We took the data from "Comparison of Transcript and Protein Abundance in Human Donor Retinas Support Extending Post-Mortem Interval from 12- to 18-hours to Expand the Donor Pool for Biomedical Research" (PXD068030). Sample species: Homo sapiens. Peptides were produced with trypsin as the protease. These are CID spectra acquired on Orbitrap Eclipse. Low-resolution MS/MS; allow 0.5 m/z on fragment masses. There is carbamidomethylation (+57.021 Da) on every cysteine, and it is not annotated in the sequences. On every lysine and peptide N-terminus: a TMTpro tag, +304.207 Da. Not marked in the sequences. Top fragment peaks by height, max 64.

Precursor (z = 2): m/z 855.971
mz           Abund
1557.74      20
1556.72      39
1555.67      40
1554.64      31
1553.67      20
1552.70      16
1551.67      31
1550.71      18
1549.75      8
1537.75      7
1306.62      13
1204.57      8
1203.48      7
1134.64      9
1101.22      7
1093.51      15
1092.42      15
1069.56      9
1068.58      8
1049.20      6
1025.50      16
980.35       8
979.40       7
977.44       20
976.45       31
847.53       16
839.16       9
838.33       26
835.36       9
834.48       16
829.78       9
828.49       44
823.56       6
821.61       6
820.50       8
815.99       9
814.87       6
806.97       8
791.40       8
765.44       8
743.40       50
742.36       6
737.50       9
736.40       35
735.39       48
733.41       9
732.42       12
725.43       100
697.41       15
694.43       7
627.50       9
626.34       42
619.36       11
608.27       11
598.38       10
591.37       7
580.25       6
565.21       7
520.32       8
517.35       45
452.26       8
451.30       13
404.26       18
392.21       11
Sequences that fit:
#1 TNVLEDNIGYLR [60%]
Peak assignments:
735.39  y6
976.45  b6
977.44  b6 iso1
1092.42  y9
451.30  y3
732.42  b4
619.36  b3
520.32  b2
979.40  y8
591.37  a3
1203.48  b8